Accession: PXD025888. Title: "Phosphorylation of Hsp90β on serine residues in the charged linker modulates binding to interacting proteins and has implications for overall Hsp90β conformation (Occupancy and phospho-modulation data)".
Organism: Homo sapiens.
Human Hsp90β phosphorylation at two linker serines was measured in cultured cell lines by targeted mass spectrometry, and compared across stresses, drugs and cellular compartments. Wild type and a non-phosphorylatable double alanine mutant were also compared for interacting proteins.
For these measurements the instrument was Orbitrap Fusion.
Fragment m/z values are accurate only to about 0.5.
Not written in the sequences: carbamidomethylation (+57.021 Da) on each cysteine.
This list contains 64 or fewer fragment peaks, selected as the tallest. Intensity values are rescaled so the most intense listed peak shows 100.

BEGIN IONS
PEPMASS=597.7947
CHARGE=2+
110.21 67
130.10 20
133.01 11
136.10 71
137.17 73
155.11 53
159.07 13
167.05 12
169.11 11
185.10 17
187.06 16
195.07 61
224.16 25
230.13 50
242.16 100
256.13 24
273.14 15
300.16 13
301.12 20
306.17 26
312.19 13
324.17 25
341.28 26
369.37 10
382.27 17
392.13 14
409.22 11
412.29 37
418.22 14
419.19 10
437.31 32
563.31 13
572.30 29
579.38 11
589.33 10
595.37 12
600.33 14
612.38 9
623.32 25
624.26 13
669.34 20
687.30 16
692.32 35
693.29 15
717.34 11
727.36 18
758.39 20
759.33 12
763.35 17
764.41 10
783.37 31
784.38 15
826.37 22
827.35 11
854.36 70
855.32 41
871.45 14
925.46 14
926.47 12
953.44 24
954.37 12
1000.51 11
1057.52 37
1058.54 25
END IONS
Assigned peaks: 155.11 (y1), 242.16 (y2), 341.28 (y3), 412.29 (y4), 572.30 (y5), 758.39 (y6), 871.45 (y7), 1000.51 (y8), 1057.52 (y9), 195.07 (b2), 324.17 (b3), 437.31 (b4), 623.32 (b5), 783.37 (b6), 854.36 (b7), 953.44 (b8), 137.17 (y1-H2O), 224.16 (y2-H2O), 306.17 (b3-H2O), 167.05 (a2), 409.22 (a4), 826.37 (a7), 925.46 (a8), 159.07 (imm. W), 624.26 (b5 13C), 759.33 (y6 13C), 784.38 (b6 13C), 855.32 (b7 13C), 954.37 (b8 13C), 1058.54 (y9 13C)
Possible identities:
  HGELWCAVSK[+8.0142] | 0.99
Mods: a heavy SILAC label on K10
Formula: C46[13C]6H79N13[15N]2O15S
Mass error: +0.5 ppm
Matched intensity: 58%
From protein: Pre-mRNA-processing factor 6 (PRPF6, O94906)
Species: Homo sapiens
Measured neutral mass: 1193.575 Da
Residues whose order the peaks leave open: none